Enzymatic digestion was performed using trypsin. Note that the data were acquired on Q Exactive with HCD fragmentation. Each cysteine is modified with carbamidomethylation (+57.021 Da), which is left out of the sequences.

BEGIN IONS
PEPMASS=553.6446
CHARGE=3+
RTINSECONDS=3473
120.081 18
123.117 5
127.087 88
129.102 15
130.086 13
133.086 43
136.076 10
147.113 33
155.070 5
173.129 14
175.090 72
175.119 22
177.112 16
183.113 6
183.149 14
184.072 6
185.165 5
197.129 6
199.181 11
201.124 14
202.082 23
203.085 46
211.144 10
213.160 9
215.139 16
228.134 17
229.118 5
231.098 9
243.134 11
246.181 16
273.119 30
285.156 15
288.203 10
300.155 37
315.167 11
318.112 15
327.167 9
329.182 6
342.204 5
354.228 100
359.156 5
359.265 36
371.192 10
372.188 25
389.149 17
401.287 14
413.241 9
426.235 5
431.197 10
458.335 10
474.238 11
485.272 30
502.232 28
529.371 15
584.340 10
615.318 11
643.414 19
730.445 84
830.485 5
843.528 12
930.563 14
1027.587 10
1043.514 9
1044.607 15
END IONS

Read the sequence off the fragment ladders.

With a charge of 3+, the precursor at m/z 553.6446 amounts to 1657.912 Da as a neutral molecule.

y-ion ladder, read starting at the C-terminus, from H2O plus a proton (19.018):
y1 147.113: +128.095 = K
y2 246.181: +99.068 = V
y3 359.265: +113.084 = L/I
y4 458.335: +99.070 = V
y5 529.371: +71.036 = A
y6 643.414: +114.043 = N
y7 730.445: +87.031 = S
y8 843.528: +113.083 = L/I
y9 930.563: +87.035 = S
y10 1044.607: +114.044 = N
From: last y ion; to: whole peptide (MH+); difference: 614.31 = a stretch of undetermined residues

b ions in order from the N-terminus, measured from a proton (1.007):
b2 203.085: +202.078 = a gap that fits A + M, or D + S, or T + T (order open)
b 389.149: +186.064 = a gap that fits W, or A + D, or E + G (order open)
b 502.232: +113.083 = L/I
b 615.318: +113.086 = L/I

That gives <gap 202.078><gap 186.064>LLNSLSNAVLVK; these steps do not settle the rest. I and L are not distinguished.

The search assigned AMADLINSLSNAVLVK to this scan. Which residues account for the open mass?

202.078 = AM (calculated 202.078)
186.064 = AD (calculated 186.064)
Its calculated mass is 1657.907 Da, and the precursor gives 1657.912.

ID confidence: 99%
Labelled peaks: 129.102 y1-H2O | 130.086 y1-NH3 | 147.113 y1 | 175.090 a2 | 203.085 b2 | 246.181 y2 | 273.119 internal SNA | 285.156 internal NAV | 300.155 internal ADL | 315.167 internal INS | 318.112 internal MAD | 342.204 internal DLI | 359.265 y3 | 372.188 internal SNAV | 389.149 b4 | 413.241 internal ADLI | 431.197 internal MADL | 458.335 y4 | 474.238 a5 | 502.232 b5 | 529.371 y5 | 615.318 b6 | 643.414 y6 | 730.445 y7 | 843.528 y8 | 930.563 y9 | 1027.587 y10-NH3 | 1044.607 y10